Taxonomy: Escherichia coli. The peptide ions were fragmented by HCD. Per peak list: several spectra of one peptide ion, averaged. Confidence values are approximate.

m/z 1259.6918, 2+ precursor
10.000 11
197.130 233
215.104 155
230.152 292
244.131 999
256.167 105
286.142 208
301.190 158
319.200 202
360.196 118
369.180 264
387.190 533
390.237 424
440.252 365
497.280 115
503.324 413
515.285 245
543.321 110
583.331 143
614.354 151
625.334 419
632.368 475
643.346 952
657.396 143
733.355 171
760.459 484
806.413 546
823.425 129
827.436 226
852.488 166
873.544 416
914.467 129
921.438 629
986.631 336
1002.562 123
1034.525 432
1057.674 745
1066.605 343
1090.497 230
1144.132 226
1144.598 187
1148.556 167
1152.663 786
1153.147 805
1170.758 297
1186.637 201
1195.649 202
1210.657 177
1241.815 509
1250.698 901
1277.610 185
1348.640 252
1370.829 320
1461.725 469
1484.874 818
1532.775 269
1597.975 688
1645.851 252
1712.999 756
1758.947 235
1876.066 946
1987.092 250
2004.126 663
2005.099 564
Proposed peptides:
- VDATKQYDINEAIALLKELATAK (confidence 0.99)
Monoisotopic mass: 2517.3690 Da
Bonds covered: 20 of 22
Ions assigned:
10.000 11 ?
197.130 233 ?
215.104 155 b2
230.152 292 internal TK
244.131 999 internal ATA
256.167 105 internal AIA
286.142 208 b3
301.190 158 y3-H2O
319.200 202 y3
360.196 118 ?
369.180 264 b4-H2O
387.190 533 b4
390.237 424 y4
440.252 365 ?
497.280 115 b5-H2O
503.324 413 y5
515.285 245 b5
543.321 110 ?
583.331 143 ?
614.354 151 y6-H2O
625.334 419 b6-H2O
632.368 475 y6
643.346 952 b6
657.396 143 ?
733.355 171 ?
760.459 484 y7
806.413 546 b7
823.425 129 b15²⁺
827.436 226 ?
852.488 166 ?
873.544 416 y8
914.467 129 ?
921.438 629 b8
986.631 336 y9
1002.562 123 y18²⁺
1034.525 432 b9
1057.674 745 y10
1066.605 343 y19²⁺
1090.497 230 ?
1144.132 226 y21-NH3²⁺
1144.598 187 ?
1148.556 167 b10
1152.663 786 y21²⁺
1153.147 805 y21²⁺ 13C
1170.758 297 y11
1186.637 201 b22²⁺
1195.649 202 ?
1210.657 177 ?
1241.815 509 y12
1250.698 901 prec-H2O²⁺
1277.610 185 b11
1348.640 252 b12
1370.829 320 y13
1461.725 469 b13
1484.874 818 y14
1532.775 269 b14
1597.975 688 y15
1645.851 252 b15
1712.999 756 y16
1758.947 235 b16
1876.066 946 y17
1987.092 250 y18-NH3
2004.126 663 y18
2005.099 564 y18 13C